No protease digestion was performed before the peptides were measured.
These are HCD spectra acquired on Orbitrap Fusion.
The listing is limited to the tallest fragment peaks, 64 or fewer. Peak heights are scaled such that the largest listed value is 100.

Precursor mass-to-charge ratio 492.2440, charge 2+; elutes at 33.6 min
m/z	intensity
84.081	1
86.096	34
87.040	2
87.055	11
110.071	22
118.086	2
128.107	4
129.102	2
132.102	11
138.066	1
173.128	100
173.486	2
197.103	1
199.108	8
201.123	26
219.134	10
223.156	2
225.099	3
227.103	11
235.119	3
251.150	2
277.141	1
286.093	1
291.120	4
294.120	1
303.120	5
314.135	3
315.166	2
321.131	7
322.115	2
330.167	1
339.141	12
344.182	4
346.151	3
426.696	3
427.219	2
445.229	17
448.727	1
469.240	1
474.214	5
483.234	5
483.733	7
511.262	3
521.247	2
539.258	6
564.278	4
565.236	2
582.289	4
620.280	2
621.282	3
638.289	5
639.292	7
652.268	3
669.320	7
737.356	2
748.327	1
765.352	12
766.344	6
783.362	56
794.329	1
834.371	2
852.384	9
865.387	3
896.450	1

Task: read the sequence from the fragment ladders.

Precursor m/z = 492.2440, charge = 2+, neutral mass = 982.473 Da.

y ions read from the C-terminal end; the starting point is water plus a proton (19.018):
y1 132.102: +113.084 = L/I
y2 219.134: +87.032 = S
y4 445.229: +226.095 = perhaps E + P (order unknown)
y5 582.289: +137.060 = H
y6 669.320: +87.031 = S
y7 783.362: +114.042 = N
y8 896.450: +113.088 = L/I
Going from the last y ion to the whole peptide (MH+): 87.03 = S

b fragments, read from the N-terminus, starting with one proton (1.007):
b2 201.123: +200.116 = perhaps L/I + S, or T + V (order unknown)
b3 315.166: +114.043 = N
b5 539.258: +224.092 = perhaps H + S (order unknown)
b7 765.352: +226.094 = perhaps E + P (order unknown)
b8 852.384: +87.032 = S
From the final b ion to the full peptide (MH+, water subtracted): 113.09 = L/I

That gives SLNSH(226.094 Da)SL; these steps do not settle the rest. Leu and Ile weigh the same, so both are written L.

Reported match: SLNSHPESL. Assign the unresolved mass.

Gap 226.094 -> PE (226.095)
Peptide mass: 982.472 Da (calculated).

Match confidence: 99%
Fragment matches: 86.10: imm. L/I, 87.06: imm. N, 110.07: imm. H, 132.10: y1, 173.13: a2, 197.10: int SH-CO, 199.11: int PE-CO, 201.12: b2, 219.13: y2, 225.10: int SH, 227.10: int PE, 235.12: int HP, 314.14: int PES, 315.17: b3, 321.13: int NSH-H2O, 330.17: y3-H2O, 339.14: int NSH, 426.70: b8++, 427.22: y4-H2O, 445.23: y4, 448.73: y8++, 483.23: precursor-H2O++, 483.73: precursor-NH3++, 511.26: a5, 521.25: b5-H2O, 539.26: b5, 564.28: y5-H2O, 582.29: y5, 669.32: y6, 737.36: a7, 748.33: b7-NH3, 765.35: b7, 766.34: y7-NH3, 783.36: y7, 834.37: b8-H2O, 852.38: b8, 896.45: y8